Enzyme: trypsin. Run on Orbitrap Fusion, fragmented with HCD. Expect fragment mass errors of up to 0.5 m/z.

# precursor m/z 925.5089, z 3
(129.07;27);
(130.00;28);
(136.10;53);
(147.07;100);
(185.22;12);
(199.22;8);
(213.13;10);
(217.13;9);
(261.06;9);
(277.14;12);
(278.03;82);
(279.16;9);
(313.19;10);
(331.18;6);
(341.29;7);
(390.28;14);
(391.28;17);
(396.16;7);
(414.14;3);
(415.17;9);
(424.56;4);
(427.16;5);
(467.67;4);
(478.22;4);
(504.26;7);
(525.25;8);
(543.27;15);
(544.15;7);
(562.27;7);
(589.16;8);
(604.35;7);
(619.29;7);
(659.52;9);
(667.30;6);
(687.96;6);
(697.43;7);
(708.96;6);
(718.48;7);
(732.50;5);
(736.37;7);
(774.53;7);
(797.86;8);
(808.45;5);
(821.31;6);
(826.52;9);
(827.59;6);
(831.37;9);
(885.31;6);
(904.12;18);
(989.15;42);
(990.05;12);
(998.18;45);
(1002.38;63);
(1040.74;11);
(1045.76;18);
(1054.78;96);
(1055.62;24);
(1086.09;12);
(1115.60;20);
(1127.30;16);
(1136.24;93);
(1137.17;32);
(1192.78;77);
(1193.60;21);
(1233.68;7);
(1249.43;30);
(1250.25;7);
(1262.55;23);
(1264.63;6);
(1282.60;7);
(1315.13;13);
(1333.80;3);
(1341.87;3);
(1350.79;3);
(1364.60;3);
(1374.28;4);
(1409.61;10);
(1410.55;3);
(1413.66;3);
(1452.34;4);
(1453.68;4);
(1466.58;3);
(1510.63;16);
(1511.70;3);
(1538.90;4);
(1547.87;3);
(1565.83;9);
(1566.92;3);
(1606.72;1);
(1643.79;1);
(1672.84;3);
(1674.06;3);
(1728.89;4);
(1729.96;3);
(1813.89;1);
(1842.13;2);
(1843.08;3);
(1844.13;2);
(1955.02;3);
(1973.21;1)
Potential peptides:
1) VLDSKPSVLALNIQRGDSTIYLLMQ, probability 0.99
Molecular formula: C123H208N32O38S
Calculated mass: 2773.5048 Da
Bond coverage: 12 of 24
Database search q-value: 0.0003
Neutral mass: 2773.505 Da
Annotated peaks: 147.07: y(1), 278.03: y(2), 391.28: y(3), 504.26: y(4), 667.30: y(5), 213.13: b(2), 415.17: b(4), 543.27: b(5), 619.29: b(12)^2, 1350.79: b(13), 904.12: b(17)^2, 998.18: b(19)^2, 1054.78: b(20)^2, 1136.24: b(21)^2, 1192.78: b(22)^2, 1249.43: b(23)^2, 1315.13: b(24)^2, 129.07: y(1)-H2O, 130.00: y(1)-NH3, 261.06: y(2)-NH3, 525.25: b(5)-H2O, 808.45: b(8)-H2O, 1333.80: b(13)-NH3, 989.15: b(19)-H2O^2, 1045.76: b(20)-H2O^2, 1127.30: b(21)-H2O^2, 185.22: a(2), 826.52: b(8) or y(14)^2, 136.10: imm. Y, 544.15: b(5) M+1